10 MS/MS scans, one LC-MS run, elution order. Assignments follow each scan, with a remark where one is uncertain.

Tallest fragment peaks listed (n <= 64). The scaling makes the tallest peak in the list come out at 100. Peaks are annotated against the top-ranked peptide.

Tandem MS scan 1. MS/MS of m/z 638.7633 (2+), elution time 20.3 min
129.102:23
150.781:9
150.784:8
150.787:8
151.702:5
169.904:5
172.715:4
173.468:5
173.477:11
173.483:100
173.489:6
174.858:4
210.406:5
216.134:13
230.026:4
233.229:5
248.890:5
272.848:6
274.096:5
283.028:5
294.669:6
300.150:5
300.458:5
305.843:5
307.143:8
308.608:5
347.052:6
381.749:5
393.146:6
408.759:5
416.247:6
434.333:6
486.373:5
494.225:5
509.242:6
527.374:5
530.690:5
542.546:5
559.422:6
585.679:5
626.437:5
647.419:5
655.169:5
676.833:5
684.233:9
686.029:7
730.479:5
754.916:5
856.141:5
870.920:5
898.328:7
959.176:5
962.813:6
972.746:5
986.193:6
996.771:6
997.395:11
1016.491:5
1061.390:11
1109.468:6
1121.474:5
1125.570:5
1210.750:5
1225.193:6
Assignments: 307.143 = y2 +C(+57.02)K; 684.233 = y5 +DDM(+15.99); 898.328 = y7 +DV; 1061.390 = y8 +Y; 216.134 = b2 +SK; 494.225 = b4 +YD; 129.102 = y1-H2O; 997.395 = y8-CH4SO
Sequences that fit: {"SKYDVDDM(+15.99)C(+57.02)K": "90%"}
Molecular formula: C51H81N13O21S2

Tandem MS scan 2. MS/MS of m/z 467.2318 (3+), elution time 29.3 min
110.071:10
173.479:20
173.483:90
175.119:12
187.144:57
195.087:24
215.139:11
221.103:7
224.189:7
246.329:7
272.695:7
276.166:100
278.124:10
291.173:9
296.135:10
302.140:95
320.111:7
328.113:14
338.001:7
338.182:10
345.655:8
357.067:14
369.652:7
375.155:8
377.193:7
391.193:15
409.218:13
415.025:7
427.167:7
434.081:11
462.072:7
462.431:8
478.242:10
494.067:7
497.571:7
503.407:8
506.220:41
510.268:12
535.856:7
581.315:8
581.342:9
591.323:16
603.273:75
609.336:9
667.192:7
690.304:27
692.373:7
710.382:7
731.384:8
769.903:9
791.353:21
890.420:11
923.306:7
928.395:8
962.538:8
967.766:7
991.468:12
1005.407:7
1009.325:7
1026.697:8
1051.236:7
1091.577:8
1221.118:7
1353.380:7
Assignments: 175.119 = y1 +R; 276.166 = y2 +T; 391.193 = y3 +D; 506.220 = y4 +D; 603.273 = y5 +P; 302.140 = y5 2+; 690.304 = y6 +S; 345.655 = y6 2+; 791.353 = y7 +T; 890.420 = y8 +V; 991.468 = y9 +T; 215.139 = b2 +TL; 409.218 = b4 +GH; 510.268 = b5 +T; 609.336 = b6 +V; 710.382 = b7 +T; 591.323 = b6-H2O; 692.373 = b7-H2O; 187.144 = a2; 581.342 = a6; 195.087 = int(GH); 278.124 = int(GHT-H2O); 296.135 = int(GHT); 328.113 = int(PDD); 338.182 = int(HTV); 110.071 = Imm-H
Sequences that fit: {"TLGHTVTSPDDTR": "99%"}
Molecular formula: C57H94N18O23; Taxon: Chlamydomonas reinhardtii

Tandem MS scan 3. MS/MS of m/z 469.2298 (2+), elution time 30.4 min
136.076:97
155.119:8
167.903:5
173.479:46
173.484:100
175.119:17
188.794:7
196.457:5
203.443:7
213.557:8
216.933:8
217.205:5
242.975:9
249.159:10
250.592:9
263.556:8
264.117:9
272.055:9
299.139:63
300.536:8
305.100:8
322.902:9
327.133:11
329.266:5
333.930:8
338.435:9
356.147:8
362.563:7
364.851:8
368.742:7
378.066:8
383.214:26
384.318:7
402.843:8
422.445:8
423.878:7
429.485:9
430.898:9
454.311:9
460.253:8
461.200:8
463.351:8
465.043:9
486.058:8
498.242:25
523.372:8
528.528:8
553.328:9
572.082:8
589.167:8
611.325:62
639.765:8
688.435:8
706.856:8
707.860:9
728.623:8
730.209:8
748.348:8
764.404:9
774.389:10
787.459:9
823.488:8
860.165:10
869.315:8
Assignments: 175.119 = y1 +R; 383.214 = y3 +HA; 498.242 = y4 +D; 611.325 = y5 +L; 774.389 = y6 +Y; 327.133 = b2 +YY; 299.139 = a2; 136.076 = Imm-Y
Sequences that fit: {"YYLDHAR": "99%"}
Molecular formula: C43H60N12O12; Taxon: Chlamydomonas reinhardtii

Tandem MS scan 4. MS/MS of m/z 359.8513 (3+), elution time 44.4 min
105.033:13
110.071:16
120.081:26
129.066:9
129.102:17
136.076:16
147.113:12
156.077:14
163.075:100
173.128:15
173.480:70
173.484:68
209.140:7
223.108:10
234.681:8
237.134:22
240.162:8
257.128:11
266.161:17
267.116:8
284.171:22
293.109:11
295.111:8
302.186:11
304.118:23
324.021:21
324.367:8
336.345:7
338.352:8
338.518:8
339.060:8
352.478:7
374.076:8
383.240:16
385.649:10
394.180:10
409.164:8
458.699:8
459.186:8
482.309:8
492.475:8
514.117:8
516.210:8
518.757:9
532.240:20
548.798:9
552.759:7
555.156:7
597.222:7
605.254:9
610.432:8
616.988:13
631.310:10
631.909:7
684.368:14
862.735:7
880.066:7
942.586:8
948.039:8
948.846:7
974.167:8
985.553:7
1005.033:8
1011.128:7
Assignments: 147.113 = y1 +K; 284.171 = y2 +H; 383.240 = y3 +V; 482.309 = y4 +V; 684.368 = y6 +SD; 295.111 = b2 +M(+15.99)F; 394.180 = b3 +V; 129.102 = y1-H2O; 266.161 = y2-H2O; 532.240 = b5-CH4SO; 631.310 = b6-CH4SO; 267.116 = a2; 338.518 = precursor-CH4SO 3+; 110.071 = Imm-H; 120.081 = Imm-F
Sequences that fit: {"M(+15.99)FVSDVVHK": "99%"}
Molecular formula: C48H76N12O14S; Taxon: Chlamydomonas reinhardtii

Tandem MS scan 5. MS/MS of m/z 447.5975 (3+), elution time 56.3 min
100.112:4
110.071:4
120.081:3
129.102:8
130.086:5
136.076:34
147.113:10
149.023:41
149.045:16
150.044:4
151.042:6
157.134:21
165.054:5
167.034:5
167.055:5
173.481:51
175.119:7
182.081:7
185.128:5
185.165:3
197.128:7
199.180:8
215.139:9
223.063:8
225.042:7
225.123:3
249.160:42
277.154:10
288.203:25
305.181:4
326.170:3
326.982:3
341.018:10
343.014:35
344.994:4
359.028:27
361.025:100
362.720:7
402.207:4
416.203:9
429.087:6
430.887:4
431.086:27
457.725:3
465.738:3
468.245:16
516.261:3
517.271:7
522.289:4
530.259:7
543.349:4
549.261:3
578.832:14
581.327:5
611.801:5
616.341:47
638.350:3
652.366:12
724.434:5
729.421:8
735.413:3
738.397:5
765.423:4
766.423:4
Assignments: 147.113 = y1 +K; 543.349 = y5; 729.421 = y7 +DA; 522.289 = y10 2+ +ADK; 578.832 = y11 2+ +L; 185.128 = b2 +AL; 129.102 = y1-H2O; 130.086 = y1-NH3; 215.139 = y4-NH3 2+; 157.134 = a2
Sequences that fit: {"ALLADKDAPTVVK": "90%"}
Molecular formula: C60H105N15O19; Taxon: Chlamydomonas reinhardtii

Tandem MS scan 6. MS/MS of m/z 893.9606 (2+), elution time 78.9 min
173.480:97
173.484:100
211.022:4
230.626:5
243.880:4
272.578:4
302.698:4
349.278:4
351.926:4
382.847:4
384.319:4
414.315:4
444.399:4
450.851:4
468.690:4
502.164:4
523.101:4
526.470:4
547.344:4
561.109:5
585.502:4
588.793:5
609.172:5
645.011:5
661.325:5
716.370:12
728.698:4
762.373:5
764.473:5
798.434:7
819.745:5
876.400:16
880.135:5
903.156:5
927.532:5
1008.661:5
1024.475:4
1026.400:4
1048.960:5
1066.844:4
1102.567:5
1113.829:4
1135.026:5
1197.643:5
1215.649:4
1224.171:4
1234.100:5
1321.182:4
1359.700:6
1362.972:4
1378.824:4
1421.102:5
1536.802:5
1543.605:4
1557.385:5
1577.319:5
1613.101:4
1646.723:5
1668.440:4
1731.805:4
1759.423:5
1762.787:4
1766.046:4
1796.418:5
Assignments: 716.370 = y6; 876.400 = y7 +C(+57.02); 1102.567 = y9 +LI; 1215.649 = y10 +L; 1359.700 = y12 +SG; 798.434 = b9; 1197.643 = y10-H2O
Sequences that fit: {"IGADASGLLIC(+57.02)PSQQTR": "90%"}
Molecular formula: C74H127N23O26S; Taxon: Chlamydomonas reinhardtii

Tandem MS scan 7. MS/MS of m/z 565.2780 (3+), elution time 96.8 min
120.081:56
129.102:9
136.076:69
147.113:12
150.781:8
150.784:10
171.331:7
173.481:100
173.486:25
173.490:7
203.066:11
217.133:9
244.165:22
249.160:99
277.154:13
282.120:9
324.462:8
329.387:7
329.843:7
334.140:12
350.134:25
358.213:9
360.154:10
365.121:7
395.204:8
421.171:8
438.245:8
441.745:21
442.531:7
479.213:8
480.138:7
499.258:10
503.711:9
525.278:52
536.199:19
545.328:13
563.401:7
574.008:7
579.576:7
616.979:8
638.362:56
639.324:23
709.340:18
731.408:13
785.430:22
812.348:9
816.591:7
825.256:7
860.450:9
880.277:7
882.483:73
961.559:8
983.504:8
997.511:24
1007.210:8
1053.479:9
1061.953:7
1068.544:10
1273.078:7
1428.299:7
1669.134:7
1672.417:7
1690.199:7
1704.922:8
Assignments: 147.113 = y1 +K; 244.165 = y2 +P; 438.245 = y4 +GH; 525.278 = y5 +S; 638.362 = y6 +L; 785.430 = y7 +F; 882.483 = y8 +P; 441.745 = y8 2+; 997.511 = y9 +D; 499.258 = y9 2+; 1068.544 = y10 +A; 709.340 = y13 2+ +SDF; 277.154 = b2 +YI; 479.213 = b4 +SD; 812.348 = b7 +FAD; 129.102 = y1-H2O; 249.160 = a2; 203.066 = int(SD); 282.120 = int(SGH); 334.140 = int(DFA); 350.134 = int(SDF); 358.213 = int(PFL); 360.154 = int(DPF); 395.204 = int(LSGH); 421.171 = int(SDFA); 639.324 = int(PFLSGH); 120.081 = Imm-F; 136.076 = Imm-Y
Sequences that fit: {"YISDFADPFLSGHPK": "99%"}
Molecular formula: C80H112N18O23; Taxon: Chlamydomonas reinhardtii

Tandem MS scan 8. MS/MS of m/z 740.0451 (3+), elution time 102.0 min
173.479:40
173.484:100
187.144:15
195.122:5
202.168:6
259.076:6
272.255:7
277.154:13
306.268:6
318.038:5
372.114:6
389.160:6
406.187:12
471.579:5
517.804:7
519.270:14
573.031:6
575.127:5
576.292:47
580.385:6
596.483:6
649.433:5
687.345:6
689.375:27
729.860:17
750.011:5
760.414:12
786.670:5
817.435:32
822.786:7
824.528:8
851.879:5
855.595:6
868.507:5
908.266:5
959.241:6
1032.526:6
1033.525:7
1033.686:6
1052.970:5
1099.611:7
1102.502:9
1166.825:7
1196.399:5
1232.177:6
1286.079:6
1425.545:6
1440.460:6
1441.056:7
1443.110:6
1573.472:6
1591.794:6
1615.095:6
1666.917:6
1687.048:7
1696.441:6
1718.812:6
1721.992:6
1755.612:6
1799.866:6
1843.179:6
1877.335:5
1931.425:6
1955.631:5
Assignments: 406.187 = y3 +AC(+57.02)R; 519.270 = y4 +I; 576.292 = y5 +G; 689.375 = y6 +I; 760.414 = y7 +A; 817.435 = y8 +G; 1032.526 = y10 +SQ; 389.160 = y3-NH3; 187.144 = a2; 1033.525 = y10 isotope
Sequences that fit: {"TLSIDEM(+15.99)LPAVSQGAIGIAC(+57.02)R": "90%"}
Molecular formula: C93H160N26O32S2; Taxon: Chlamydomonas reinhardtii

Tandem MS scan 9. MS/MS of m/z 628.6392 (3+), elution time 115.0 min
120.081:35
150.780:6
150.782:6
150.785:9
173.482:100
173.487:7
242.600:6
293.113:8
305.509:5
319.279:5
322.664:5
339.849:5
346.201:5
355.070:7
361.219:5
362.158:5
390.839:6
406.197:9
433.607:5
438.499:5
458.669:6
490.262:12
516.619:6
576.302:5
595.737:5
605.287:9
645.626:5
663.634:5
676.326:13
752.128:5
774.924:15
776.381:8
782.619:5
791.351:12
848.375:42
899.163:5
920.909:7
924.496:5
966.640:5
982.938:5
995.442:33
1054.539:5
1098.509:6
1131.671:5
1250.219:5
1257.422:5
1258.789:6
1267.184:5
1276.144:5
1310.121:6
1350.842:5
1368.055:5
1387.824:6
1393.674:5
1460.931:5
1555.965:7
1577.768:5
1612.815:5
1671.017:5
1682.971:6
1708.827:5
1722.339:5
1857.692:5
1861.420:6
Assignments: 361.219 = y3 +SVR; 490.262 = y4 +E; 605.287 = y5 +D; 676.326 = y6 +A; 791.351 = y7 +D; 848.375 = y8 +G; 995.442 = y9 +F; 776.381 = b7; 406.197 = int(YEL); 120.081 = Imm-F
Sequences that fit: {"EAAVYELIFGDADESVR": "99%"}
Molecular formula: C83H126N20O30; Taxon: Chlamydomonas reinhardtii

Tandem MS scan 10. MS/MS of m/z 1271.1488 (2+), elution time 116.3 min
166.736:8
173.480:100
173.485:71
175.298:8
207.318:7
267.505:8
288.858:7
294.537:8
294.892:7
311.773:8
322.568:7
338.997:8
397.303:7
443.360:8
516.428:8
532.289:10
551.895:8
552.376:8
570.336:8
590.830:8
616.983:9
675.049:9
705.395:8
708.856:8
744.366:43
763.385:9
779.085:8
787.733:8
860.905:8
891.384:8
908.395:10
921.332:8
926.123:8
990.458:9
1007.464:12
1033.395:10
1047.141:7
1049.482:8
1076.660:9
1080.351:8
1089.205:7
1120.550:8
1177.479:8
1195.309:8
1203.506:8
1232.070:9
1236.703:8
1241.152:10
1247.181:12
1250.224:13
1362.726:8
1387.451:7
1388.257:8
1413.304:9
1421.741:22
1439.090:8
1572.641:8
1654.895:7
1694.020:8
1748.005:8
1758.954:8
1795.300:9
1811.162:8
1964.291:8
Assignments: 532.289 = y5; 744.366 = y7 +PD; 1421.741 = y14; 908.395 = b9; 1007.464 = b10 +V; 1120.550 = b11 +I
Sequences that fit: {"AVSTDAESFVIPAAPDLIPDGAWAK": "60%"}

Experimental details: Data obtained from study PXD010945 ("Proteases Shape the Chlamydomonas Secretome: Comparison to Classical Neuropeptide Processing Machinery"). This sample is of Chlamydomonas reinhardtii origin. Sample details: material: soluble secretome of mating gametes; extract: SDS-PAGE gel slice, tryptic digest. Peptides were generated by digestion with trypsin. Fragmentation: HCD; instrument: Orbitrap Fusion.